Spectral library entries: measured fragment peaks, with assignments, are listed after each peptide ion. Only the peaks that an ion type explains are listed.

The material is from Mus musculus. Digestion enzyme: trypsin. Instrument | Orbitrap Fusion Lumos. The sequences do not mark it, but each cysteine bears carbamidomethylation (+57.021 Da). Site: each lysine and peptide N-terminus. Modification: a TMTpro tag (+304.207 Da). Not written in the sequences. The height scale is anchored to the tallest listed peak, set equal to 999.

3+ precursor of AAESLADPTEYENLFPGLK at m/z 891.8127
120.0804 66 F immonium
136.0753 70 Y immonium
155.0811 43 int. PG
171.1124 24 int. GL
181.0967 88 int. PT-H2O
199.1073 46 int. PT
244.0922 34 int. EN
265.1177 30 int. EY-CO
293.1129 53 int. EY
296.1236 46 int. DPT-H2O
300.1549 23 int. LAD
305.2140 54 cleaved tag
310.1398 117 int. PTE-H2O
314.1341 20 int. DPT
328.1499 87 int. PTE
348.2564 20 a1
376.2509 86 b1
407.1556 50 int. YEN
443.1776 21 int. DPTE
447.2883 59 b2
451.3195 304 y1
491.2131 29 int. PTEY
520.2391 28 int. YENL
564.4034 77 y2
576.3306 125 b3
620.2561 41 int. PTEYE
621.4249 157 y3
645.3515 56 b4-H2O
663.3629 161 b4
718.4776 920 y4
734.2989 29 int. PTEYEN
748.4510 43 a5
758.4359 74 b5-H2O
776.4468 182 b5
847.4836 321 b6
865.5457 171 y5
944.4991 41 b7-H2O
962.5102 999 b7
1059.5627 25 b8
1160.6096 62 b9
1271.6426 82 b10-H2O
1289.6519 97 b10
1808.8860 42 b14
Confidence in the match: 99%

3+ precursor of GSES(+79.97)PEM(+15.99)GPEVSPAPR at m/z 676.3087
155.0809 71 int. GP
175.1185 90 y1
199.1072 118 int. PE-CO
227.1021 221 int. PE
255.1446 169 y2-NH3
272.1711 109 y2
284.1236 102 int. GPE
305.2138 135 cleaved tag
362.2353 122 b1
426.7317 109 y8(2+)
440.2608 405 y4
449.2673 208 b2
527.2930 648 y5
578.3098 142 b3
626.3605 506 y6
647.3309 404 b4-H3PO4
737.3928 87 y7-H2O
744.3828 299 b5-H3PO4
755.4040 220 y7
852.4559 639 y8
873.4262 720 b6-H3PO4
909.4770 999 y9
971.4009 64 b6
992.5144 217 y10-CH4SO
1020.4628 55 b7-H3PO4
1056.5111 100 y10
1077.4827 129 b8-H3PO4
1121.5580 56 y11-CH4SO
Confidence in the match: 99%

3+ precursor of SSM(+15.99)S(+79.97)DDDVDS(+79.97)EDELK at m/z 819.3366
305.2138 208 cleaved tag
392.2458 153 b1
451.3193 999 y1
479.2780 110 b2
564.4033 454 y2
626.3136 65 b3
675.4357 95 y3-H2O
693.4457 159 y3
808.4728 151 y4
810.3619 137 b5-H3PO4
925.3889 71 b6-H3PO4
1040.4152 594 b7-H3PO4
1121.5637 141 y7-H3PO4
1138.3925 155 b7
1139.4841 170 b8-H3PO4
1237.4609 60 b8
Confidence in the match: 99%

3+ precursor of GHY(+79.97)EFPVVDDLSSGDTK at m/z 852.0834
110.0708 31 H immonium
120.0803 48 F immonium
136.0751 38 Y immonium
169.1329 112 int. PV-CO
197.1277 85 int. PV
201.1226 34 int. LS
216.0414 30 Y(ph) immonium
305.2136 120 cleaved tag
330.1287 33 int. VDD
362.2348 38 b1
371.6649 90 b3(2+)
411.2224 32 int. PVVD
451.3189 201 y1
499.2941 91 b2
526.2489 116 int. PVVDD
552.3659 159 y2
667.3940 56 y3
724.4152 129 y4
811.4458 126 y5
843.3696 141 a4
871.3648 534 b4
898.4775 195 y6
990.4380 305 a5
1000.4227 83 b5-H2O
1018.4331 999 b5
1115.4861 238 b6
1186.5594 111 a7
1214.5541 133 b7
1241.6178 46 y9
1340.6859 30 y10
1543.6748 75 b10
Confidence in the match: 99%